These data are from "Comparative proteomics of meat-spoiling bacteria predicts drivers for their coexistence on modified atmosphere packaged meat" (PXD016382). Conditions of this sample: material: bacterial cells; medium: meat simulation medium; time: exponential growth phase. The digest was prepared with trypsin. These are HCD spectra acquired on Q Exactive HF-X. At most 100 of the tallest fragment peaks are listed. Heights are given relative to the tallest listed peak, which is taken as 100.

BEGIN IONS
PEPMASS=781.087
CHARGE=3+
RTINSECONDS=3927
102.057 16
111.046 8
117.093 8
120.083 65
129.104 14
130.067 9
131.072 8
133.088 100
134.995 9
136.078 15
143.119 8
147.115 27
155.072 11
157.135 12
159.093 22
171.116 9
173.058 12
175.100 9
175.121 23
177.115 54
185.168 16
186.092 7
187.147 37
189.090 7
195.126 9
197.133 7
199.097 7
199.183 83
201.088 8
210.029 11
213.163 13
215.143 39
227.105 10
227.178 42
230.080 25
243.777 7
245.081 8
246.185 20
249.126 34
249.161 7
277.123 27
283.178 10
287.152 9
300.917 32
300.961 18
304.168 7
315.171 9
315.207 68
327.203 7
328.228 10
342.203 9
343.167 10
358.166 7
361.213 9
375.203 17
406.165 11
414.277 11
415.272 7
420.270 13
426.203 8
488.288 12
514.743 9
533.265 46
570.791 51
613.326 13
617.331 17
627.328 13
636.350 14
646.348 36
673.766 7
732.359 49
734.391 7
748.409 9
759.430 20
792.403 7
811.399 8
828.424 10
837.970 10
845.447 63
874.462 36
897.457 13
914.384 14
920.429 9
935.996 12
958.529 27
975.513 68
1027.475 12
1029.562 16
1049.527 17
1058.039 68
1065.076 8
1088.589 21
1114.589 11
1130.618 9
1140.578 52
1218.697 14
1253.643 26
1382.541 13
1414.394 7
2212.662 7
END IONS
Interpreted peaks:
147.115 → y(1)
246.185 → y(2)
361.213 → y(3)
533.265 → y(5)
646.348 → y(6)
759.430 → y(7)
874.462 → y(8)
975.513 → y(9)
1088.589 → y(10)
935.996 → y(17)²⁺
1058.039 → y(19)²⁺
1114.589 → y(20)²⁺
227.178 → b(2)
342.203 → b(3)
1140.578 → b(10)
570.791 → b(10)²⁺
1253.643 → b(11)
627.328 → b(11)²⁺
734.391 → b(13)²⁺
129.104 → y(1)-H2O
315.171 → y(6)-NH3²⁺
1049.527 → y(19)-NH3²⁺
199.183 → a(2)
328.228 → int ILT
358.166 → int IDE
102.057 → imm E
Hits:
* LIDEGRTPEEILTDILGDDVK (0.99)
Modifications: none; Chemical formula: C101H169N25O38; Theoretical neutral mass: 2340.2060 Da; Intensity explained: 37%; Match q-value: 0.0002; Source protein: 33 kDa chaperonin (hslO, A0A1D2KFB8); Location: 206-226; Residues whose order the peaks leave open: G5-E10, G17-D18